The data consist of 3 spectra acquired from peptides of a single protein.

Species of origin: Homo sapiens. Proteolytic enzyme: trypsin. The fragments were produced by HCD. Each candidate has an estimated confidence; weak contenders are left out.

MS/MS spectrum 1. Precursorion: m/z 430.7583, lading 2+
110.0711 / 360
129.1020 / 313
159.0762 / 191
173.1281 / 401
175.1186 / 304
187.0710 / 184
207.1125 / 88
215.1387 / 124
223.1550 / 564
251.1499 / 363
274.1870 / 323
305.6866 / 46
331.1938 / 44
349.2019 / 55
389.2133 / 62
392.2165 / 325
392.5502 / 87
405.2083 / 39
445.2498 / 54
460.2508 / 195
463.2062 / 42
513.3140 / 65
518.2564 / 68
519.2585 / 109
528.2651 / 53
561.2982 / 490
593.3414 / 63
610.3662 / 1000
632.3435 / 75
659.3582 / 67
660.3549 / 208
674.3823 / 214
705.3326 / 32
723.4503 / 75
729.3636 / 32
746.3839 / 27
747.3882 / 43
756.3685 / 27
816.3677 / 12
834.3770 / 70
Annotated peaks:
y1+ +R	175.1186
y4+ +PQL	513.3140
y5+ +P	610.3662
y5++	305.6866
y6+ +L	723.4503
b2+ +HL	251.1499
y5-NH3+	593.3414
a2+	223.1550
imm H	110.0711
Suggested sequence: HLPPQLR (99%)

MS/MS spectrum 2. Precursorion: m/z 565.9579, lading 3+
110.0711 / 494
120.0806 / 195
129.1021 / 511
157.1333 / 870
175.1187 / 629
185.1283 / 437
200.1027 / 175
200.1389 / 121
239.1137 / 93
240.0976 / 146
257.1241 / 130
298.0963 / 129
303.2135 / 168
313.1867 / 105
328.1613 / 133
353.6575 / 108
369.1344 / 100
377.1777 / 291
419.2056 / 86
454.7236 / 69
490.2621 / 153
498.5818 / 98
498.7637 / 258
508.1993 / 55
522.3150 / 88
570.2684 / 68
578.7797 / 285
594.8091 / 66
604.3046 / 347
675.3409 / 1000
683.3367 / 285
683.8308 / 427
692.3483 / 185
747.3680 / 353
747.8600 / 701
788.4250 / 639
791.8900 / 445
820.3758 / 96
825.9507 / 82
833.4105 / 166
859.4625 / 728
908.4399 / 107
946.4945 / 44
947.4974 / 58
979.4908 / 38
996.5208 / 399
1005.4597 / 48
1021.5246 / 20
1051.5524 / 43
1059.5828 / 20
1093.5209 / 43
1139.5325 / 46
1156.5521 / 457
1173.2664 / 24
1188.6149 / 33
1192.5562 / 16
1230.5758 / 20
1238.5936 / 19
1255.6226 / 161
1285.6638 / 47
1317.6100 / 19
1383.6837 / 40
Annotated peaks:
y1+ +R	175.1187
y3+ +SD	377.1777
y4+ +I	490.2621
y5+ +N	604.3046
y6+ +A	675.3409
y7+ +I	788.4250
y8+ +A	859.4625
y9+ +H	996.5208
y9++	498.7637
y10+ +C(cam)	1156.5521
y10++	578.7797
y11+ +V	1255.6226
y12+ +Q	1383.6837
y12++	692.3483
y14++ +AQ	791.8900
b2+ +LA	185.1283
b3+ +Q	313.1867
b7++	419.2056
b8+ +A	908.4399
b8++	454.7236
b9+ +I	1021.5246
y9-NH3+	979.4908
y10-NH3+	1139.5325
y10-NH3++	570.2684
y11-NH3+	1238.5936
y12-H2O++	683.3367
y12-NH3++	683.8308
y13-H2O++	747.3680
y13-NH3++	747.8600
b7-NH3+	820.3758
a2+	157.1333
int. AQ	200.1027
int. QQ	257.1241
int. C(cam)H	298.0963
int. AQQ	328.1613
int. C(cam)HA	369.1344
imm H	110.0711
Suggested sequence: LAQQVC(cam)HAIANISDR (99%)

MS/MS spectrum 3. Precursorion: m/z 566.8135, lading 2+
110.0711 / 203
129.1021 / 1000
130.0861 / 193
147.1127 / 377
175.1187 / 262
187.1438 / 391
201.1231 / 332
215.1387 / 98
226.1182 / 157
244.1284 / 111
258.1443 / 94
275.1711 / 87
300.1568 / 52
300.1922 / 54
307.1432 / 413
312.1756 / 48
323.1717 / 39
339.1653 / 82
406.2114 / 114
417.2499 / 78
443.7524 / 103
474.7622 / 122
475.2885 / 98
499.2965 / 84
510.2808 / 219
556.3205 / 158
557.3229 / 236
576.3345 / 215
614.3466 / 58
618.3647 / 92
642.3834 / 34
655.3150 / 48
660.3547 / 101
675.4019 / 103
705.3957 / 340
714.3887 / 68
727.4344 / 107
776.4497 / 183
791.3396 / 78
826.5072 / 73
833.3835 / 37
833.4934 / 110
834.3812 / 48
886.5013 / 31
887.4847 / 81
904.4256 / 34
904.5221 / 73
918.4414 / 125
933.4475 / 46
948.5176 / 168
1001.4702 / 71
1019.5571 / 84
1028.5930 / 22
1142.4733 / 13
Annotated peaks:
y1+ +K	147.1127
y2+ +C(cam)	307.1432
y3+ +V	406.2114
y5+ +VL	618.3647
y6+ +S	705.3957
y7+ +K	833.4934
y7++	417.2499
y8+ +D	948.5176
y8++	474.7622
y9+ +A	1019.5571
y9++	510.2808
b3+ +LAD	300.1568
b5++ +KS	258.1443
b6+ +V	614.3466
b7+ +L	727.4344
b8+ +V	826.5072
y1-H2O+	129.1021
y1-NH3+	130.0861
int. SVL	300.1922
Suggested sequence: LADKSVLVC(cam)K (99%)

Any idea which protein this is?
Condensin complex subunit 1 (NCAPD2, Q15021).

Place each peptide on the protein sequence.
HLPPQLR (36-42), LADKSVLVCK (413-422), LAQQVCHAIANISDR (811-825).

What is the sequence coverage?
covered=32; length=1401 residues; coverage=2%